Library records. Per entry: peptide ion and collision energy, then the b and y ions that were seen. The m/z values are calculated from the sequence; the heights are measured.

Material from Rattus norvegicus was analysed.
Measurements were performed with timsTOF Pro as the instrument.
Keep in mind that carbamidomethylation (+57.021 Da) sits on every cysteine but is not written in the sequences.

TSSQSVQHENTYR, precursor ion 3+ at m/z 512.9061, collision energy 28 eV
- 474.220 ... 740 <y7++>
- 523.754 ... 687 <y8++>
- 567.270 ... 981 <y9++>
- 590.278 ... 392 <b6+>
- 631.300 ... 999 <y10++>
- 674.816 ... 856 <y11++>
- 718.337 ... 571 <b7+>
- 947.433 ... 303 <y7+>
- 1046.501 ... 321 <y8+>
- 1133.533 ... 80 <y9+>

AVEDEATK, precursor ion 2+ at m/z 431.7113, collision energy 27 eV
- 248.160 ... 560 <y2+>
- 319.198 ... 775 <y3+>
- 415.182 ... 560 <b4+>
- 448.240 ... 598 <y4+>
- 563.267 ... 738 <y5+>
- 615.262 ... 541 <b6+>
- 692.310 ... 999 <y6+>
- 791.378 ... 514 <y7+>

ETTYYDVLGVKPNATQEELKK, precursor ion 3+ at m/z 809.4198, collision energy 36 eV
- 231.098 ... 185 <b2+>
- 275.208 ... 126 <y2+>
- 332.145 ... 149 <b3+>
- 388.292 ... 253 <y3+>
- 438.245 ... 23 <y7++>
- 495.209 ... 344 <b4+>
- 517.334 ... 230 <y4+>
- 579.312 ... 202 <y10++>
- 643.359 ... 463 <y11++>
- 646.377 ... 268 <y5+>
- 658.272 ... 248 <b5+>
- 692.893 ... 180 <y12++>
- 721.404 ... 999 <y13++>
- 773.299 ... 68 <b6+>
- 774.436 ... 134 <y6+>
- 777.946 ... 488 <y14++>
- 827.480 ... 642 <y15++>
- 872.367 ... 243 <b7+>
- 875.483 ... 172 <y7+>
- 884.994 ... 526 <y16++>
- 966.525 ... 569 <y17++>
- 985.451 ... 104 <b8+>
- 1019.984 ... 195 <b18++>
- 1042.473 ... 106 <b9+>
- 1048.057 ... 240 <y18++>
- 1060.563 ... 147 <y9+>
- 1098.581 ... 445 <y19++>
- 1140.573 ... 192 <b20++>
- 1141.541 ... 104 <b10+>
- 1149.105 ... 215 <y20++>
- 1157.616 ... 58 <y10+>
- 1384.779 ... 126 <y12+>
- 1554.885 ... 124 <y14+>

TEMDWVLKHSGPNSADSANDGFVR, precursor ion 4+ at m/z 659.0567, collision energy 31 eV
- 231.098 ... 803 <b2+>
- 389.696 ... 823 <y7++>
- 421.256 ... 539 <y3+>
- 477.165 ... 823 <b4+>
- 478.277 ... 500 <y4+>
- 593.304 ... 774 <y5+>
- 642.806 ... 901 <b11++>
- 691.332 ... 509 <b12++>
- 707.347 ... 637 <y6+>
- 748.354 ... 519 <b13++>
- 762.313 ... 313 <b6+>
- 778.384 ... 206 <y7+>
- 827.388 ... 666 <b15++>
- 865.416 ... 568 <y8+>
- 875.397 ... 578 <b7+>
- 884.902 ... 715 <b16++>
- 928.418 ... 696 <b17++>
- 936.453 ... 999 <y18++>
- 963.936 ... 754 <b18++>
- 980.443 ... 255 <y9+>

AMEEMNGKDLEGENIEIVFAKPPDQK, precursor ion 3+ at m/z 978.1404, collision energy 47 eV
- 584.304 ... 786 <y5+>
- 592.211 ... 446 <b5+>
- 636.353 ... 797 <y11++>
- 712.399 ... 574 <y6+>
- 930.504 ... 957 <y8+>
- 964.012 ... 574 <y17++>
- 1029.573 ... 393 <y9+>
- 1142.657 ... 999 <y10+>

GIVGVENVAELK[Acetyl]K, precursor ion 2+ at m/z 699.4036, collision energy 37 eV
- 270.181 ... 68 <b3+>
- 317.218 ... 488 <y2+>
- 327.203 ... 894 <b4+>
- 426.271 ... 909 <b5+>
- 430.302 ... 180 <y3+>
- 555.314 ... 608 <b6+>
- 559.345 ... 556 <y4+>
- 630.382 ... 789 <y5+>
- 669.357 ... 315 <b7+>
- 729.451 ... 999 <y6+>
- 768.425 ... 195 <b8+>
- 843.493 ... 721 <y7+>
- 968.505 ... 315 <b10+>
- 972.536 ... 789 <y8+>
- 1071.604 ... 368 <y9+>
- 1081.589 ... 248 <b11+>
- 1128.626 ... 729 <y10+>
- 1227.694 ... 293 <y11+>

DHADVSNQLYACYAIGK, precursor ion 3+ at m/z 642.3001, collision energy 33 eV
- 253.093 ... 549 <b2+>
- 356.178 ... 745 <y6++>
- 388.255 ... 450 <y4+>
- 434.183 ... 999 <b8++>
- 439.157 ... 369 <b4+>
- 490.725 ... 663 <b9++>
- 538.226 ... 622 <b5+>
- 551.319 ... 688 <y5+>
- 625.258 ... 688 <b6+>
- 694.337 ... 303 <y12++>
- 711.349 ... 500 <y6+>
- 739.301 ... 991 <b7+>
- 782.387 ... 950 <y7+>
- 867.359 ... 581 <b8+>
- 945.450 ... 712 <y8+>
- 980.443 ... 74 <b9+>
- 1058.534 ... 369 <y9+>
- 1143.506 ... 172 <b10+>

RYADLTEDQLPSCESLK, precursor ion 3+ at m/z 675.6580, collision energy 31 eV
- 391.209 ... 417 <b3+>
- 410.697 ... 450 <y7++>
- 467.239 ... 441 <y8++>
- 482.722 ... 267 <b8++>
- 506.236 ... 263 <b4+>
- 546.751 ... 361 <b9++>
- 603.293 ... 474 <b10++>
- 619.320 ... 520 <b5+>
- 636.302 ... 385 <y5+>
- 720.367 ... 352 <b6+>
- 723.334 ... 455 <y6+>
- 820.387 ... 999 <y7+>
- 849.410 ... 361 <b7+>
- 933.471 ... 338 <y8+>
- 964.437 ... 328 <b8+>
- 1061.530 ... 211 <y9+>
- 1092.496 ... 98 <b9+>
- 1205.580 ... 380 <b10+>

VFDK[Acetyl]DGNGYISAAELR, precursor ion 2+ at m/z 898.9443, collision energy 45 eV
- 247.144 ... 114 <b2+>
- 288.203 ... 135 <y2+>
- 362.171 ... 71 <b3+>
- 417.246 ... 266 <y3+>
- 488.283 ... 203 <y4+>
- 532.277 ... 171 <b4+>
- 559.320 ... 324 <y5+>
- 646.352 ... 999 <y6+>
- 647.304 ... 215 <b5+>
- 704.325 ... 85 <b6+>
- 759.436 ... 300 <y7+>
- 818.368 ... 126 <b7+>
- 875.389 ... 162 <b8+>
- 922.499 ... 193 <y8+>
- 979.521 ... 128 <y9+>
- 1038.453 ... 184 <b9+>
- 1093.564 ... 151 <y10+>
- 1150.585 ... 99 <y11+>
- 1151.537 ... 80 <b10+>
- 1265.612 ... 183 <y12+>
- 1309.606 ... 62 <b12+>
- 1380.643 ... 58 <b13+>
- 1435.718 ... 31 <y13+>
- 1550.745 ... 80 <y14+>
- 1622.770 ... 73 <b15+>
- 1697.813 ... 13 <y15+>

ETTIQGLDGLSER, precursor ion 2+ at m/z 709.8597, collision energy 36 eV
- 231.098 ... 313 <b2+>
- 304.162 ... 150 <y2+>
- 332.145 ... 186 <b3+>
- 391.194 ... 155 <y3+>
- 445.229 ... 176 <b4+>
- 561.299 ... 526 <y5+>
- 573.288 ... 167 <b5+>
- 630.309 ... 150 <b6+>
- 676.326 ... 404 <y6+>
- 743.393 ... 106 <b7+>
- 789.410 ... 233 <y7+>
- 846.432 ... 999 <y8+>
- 858.420 ... 139 <b8+>
- 974.490 ... 681 <y9+>
- 1028.526 ... 47 <b10+>
- 1087.574 ... 197 <y10+>
- 1188.622 ... 125 <y11+>
- 1244.600 ... 108 <b12+>

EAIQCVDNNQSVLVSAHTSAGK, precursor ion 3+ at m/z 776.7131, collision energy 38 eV
- 314.171 ... 208 <b3+>
- 442.230 ... 491 <b4+>
- 463.251 ... 583 <y5+>
- 485.769 ... 699 <y10++>
- 535.304 ... 391 <y11++>
- 600.310 ... 575 <y6+>
- 602.260 ... 425 <b5+>
- 642.849 ... 999 <y13++>
- 671.347 ... 708 <y7+>
- 699.870 ... 549 <y14++>
- 701.329 ... 649 <b6+>
- 756.892 ... 616 <y15++>
- 758.379 ... 575 <y8+>
- 814.405 ... 633 <y16++>
- 816.356 ... 75 <b7+>
- 857.448 ... 516 <y9+>
- 863.940 ... 758 <y17++>
- 943.955 ... 749 <y18++>
- 970.532 ... 641 <y10+>
- 1007.984 ... 866 <y19++>
- 1044.442 ... 533 <b9+>
- 1064.526 ... 466 <y20++>
- 1069.600 ... 266 <y11+>
- 1156.632 ... 358 <y12+>
- 1398.734 ... 333 <y14+>

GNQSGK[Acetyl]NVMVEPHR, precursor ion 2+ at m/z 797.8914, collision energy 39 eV
- 300.130 ... 500 <b3+>
- 387.162 ... 500 <b4+>
- 409.231 ... 985 <y3+>
- 444.184 ... 368 <b5+>
- 538.273 ... 999 <y4+>
- 614.289 ... 555 <b6+>
- 637.342 ... 243 <y5+>
- 728.332 ... 888 <b7+>
- 768.382 ... 958 <y6+>
- 827.401 ... 569 <b8+>
- 867.451 ... 666 <y7+>
- 958.441 ... 513 <b9+>
- 981.493 ... 395 <y8+>
- 1057.510 ... 611 <b10+>
- 1151.599 ... 270 <y9+>
- 1186.552 ... 153 <b11+>
- 1208.620 ... 173 <y10+>
- 1295.652 ... 444 <y11+>
- 1420.664 ... 222 <b13+>

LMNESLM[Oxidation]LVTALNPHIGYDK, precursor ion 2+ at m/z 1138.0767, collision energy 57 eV
- 245.132 ... 931 <b2+>
- 262.140 ... 329 <y2+>
- 488.217 ... 704 <b4+>
- 595.309 ... 999 <y5+>
- 688.333 ... 988 <b6+>
- 829.420 ... 363 <y7+>
- 835.369 ... 340 <b7+>
- 1047.521 ... 556 <b9+>
- 1127.584 ... 272 <y10+>
- 1228.632 ... 250 <y11+>
- 1332.690 ... 465 <b12+>